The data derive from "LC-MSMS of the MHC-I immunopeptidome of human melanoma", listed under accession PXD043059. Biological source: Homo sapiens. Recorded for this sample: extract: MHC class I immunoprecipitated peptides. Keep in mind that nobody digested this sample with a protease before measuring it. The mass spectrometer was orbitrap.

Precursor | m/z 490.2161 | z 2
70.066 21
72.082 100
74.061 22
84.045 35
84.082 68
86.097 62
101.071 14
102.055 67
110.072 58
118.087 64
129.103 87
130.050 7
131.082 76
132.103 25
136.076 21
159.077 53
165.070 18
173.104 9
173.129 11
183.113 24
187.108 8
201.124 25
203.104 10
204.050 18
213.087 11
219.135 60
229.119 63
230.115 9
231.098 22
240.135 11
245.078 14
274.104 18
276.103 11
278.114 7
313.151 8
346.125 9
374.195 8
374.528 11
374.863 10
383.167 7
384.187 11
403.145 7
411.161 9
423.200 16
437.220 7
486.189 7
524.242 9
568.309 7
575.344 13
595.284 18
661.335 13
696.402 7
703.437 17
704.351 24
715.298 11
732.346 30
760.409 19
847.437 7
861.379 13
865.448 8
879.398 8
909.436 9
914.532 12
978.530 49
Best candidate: SADETQTEV (high)
Chemical formula: C38H62N10O20
Monoisotopic mass: 978.4142 Da
Precursor error: +3.5 ppm
Cleavages seen: 4 of 8
Protein's organism: Homo sapiens
Measured neutral mass: 978.418 Da
Fragment assignments: y1 at 118.087, b2 at 159.077, b3 at 274.104, b4 at 403.145, y2-H2O at 229.119, b5-H2O at 486.189, b7-H2O at 715.298, a2 at 131.082, DET internal at 346.125, Imm-V at 72.082, Imm-T at 74.061, Imm-E-H2O at 84.045, Imm-Q at 101.071, Imm-E at 102.055
Probable co-eluting peptide: SADHLAHEV, charge 2, m/z 489.74; its peaks: y3 at 384.187, b4 at 411.161, b5 at 524.242, y5 at 568.309, b6 at 595.284, b7 at 732.346, b8 at 861.379